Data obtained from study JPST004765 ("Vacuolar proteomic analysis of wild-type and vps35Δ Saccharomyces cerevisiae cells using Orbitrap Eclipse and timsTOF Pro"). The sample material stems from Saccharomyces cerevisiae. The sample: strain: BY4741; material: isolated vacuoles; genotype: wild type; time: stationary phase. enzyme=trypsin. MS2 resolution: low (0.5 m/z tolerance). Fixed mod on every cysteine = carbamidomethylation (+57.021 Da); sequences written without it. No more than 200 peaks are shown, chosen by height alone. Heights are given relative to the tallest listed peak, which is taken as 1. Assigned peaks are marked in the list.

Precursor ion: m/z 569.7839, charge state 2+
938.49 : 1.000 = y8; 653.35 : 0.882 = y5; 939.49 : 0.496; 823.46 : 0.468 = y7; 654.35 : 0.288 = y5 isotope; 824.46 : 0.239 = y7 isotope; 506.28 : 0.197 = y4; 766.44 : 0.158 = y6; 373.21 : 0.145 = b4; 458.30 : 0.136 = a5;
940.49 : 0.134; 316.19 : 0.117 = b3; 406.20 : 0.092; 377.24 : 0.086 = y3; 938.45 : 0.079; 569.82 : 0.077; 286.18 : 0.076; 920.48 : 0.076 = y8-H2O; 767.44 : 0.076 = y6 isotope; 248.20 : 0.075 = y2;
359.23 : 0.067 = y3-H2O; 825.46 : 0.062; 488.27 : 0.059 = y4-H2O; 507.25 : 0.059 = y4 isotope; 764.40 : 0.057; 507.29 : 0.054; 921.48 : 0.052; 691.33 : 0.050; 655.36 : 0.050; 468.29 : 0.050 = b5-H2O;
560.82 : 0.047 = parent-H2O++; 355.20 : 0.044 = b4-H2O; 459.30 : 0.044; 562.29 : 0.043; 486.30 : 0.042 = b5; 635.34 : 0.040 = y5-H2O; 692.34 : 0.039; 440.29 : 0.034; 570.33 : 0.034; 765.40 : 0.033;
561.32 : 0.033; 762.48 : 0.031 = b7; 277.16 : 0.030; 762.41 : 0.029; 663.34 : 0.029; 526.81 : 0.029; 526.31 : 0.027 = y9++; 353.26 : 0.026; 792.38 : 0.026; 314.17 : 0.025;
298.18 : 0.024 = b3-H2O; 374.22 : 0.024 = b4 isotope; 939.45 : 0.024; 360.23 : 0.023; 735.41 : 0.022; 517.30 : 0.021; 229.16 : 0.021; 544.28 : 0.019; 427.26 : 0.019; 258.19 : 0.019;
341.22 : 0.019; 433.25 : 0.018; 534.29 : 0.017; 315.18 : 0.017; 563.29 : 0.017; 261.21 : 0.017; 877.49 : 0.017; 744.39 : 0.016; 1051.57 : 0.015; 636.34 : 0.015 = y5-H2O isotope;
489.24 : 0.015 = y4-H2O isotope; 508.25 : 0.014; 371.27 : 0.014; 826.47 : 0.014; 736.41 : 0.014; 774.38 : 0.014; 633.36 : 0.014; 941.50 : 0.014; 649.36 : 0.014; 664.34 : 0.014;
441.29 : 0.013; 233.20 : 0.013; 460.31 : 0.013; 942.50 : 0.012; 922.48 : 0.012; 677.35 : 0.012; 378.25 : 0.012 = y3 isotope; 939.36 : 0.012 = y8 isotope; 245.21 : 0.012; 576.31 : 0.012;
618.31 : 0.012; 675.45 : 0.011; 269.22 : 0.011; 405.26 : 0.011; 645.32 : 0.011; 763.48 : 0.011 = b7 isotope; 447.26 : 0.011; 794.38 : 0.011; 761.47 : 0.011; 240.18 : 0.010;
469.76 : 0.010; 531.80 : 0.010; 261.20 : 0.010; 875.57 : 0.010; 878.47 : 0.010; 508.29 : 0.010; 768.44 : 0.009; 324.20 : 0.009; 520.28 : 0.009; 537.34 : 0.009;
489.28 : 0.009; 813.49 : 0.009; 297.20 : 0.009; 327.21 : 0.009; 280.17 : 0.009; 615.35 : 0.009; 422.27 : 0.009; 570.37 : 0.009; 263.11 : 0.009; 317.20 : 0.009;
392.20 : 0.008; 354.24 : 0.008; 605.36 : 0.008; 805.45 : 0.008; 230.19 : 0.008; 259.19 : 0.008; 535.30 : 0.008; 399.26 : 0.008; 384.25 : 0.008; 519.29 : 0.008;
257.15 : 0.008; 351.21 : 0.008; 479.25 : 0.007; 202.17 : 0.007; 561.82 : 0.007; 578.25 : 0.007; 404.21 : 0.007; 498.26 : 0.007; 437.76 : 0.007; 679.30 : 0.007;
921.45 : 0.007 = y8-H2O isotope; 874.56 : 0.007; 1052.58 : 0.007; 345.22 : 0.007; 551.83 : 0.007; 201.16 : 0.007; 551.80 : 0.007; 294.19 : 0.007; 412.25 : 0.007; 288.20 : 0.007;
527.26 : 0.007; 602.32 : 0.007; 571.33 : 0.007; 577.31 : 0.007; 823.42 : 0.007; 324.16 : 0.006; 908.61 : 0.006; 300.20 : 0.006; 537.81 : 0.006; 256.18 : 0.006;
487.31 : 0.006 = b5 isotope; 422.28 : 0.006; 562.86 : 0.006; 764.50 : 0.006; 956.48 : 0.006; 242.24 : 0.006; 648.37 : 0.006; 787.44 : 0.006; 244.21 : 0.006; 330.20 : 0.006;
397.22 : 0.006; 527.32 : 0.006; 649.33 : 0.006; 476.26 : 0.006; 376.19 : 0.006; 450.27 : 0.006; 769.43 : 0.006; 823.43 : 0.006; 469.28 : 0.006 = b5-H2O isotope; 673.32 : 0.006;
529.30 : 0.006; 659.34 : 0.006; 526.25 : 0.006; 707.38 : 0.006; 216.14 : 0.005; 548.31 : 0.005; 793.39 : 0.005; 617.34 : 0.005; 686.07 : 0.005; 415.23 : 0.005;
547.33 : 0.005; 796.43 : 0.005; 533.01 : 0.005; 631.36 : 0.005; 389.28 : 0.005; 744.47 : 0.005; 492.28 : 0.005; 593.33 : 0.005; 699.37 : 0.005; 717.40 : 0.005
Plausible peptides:
* SLDGIFEETK | 99%
PTMs: none | Molecular formula: C50H79N11O19 | Intensity explained: 60% | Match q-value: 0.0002 | From protein: V-type proton ATPase subunit E (VMA4, P22203) | Position in protein: 95-104 | Protein's organism: Saccharomyces cerevisiae | Neutral mass: 1137.553 Da | Peptide ends: one end was not made by the enzyme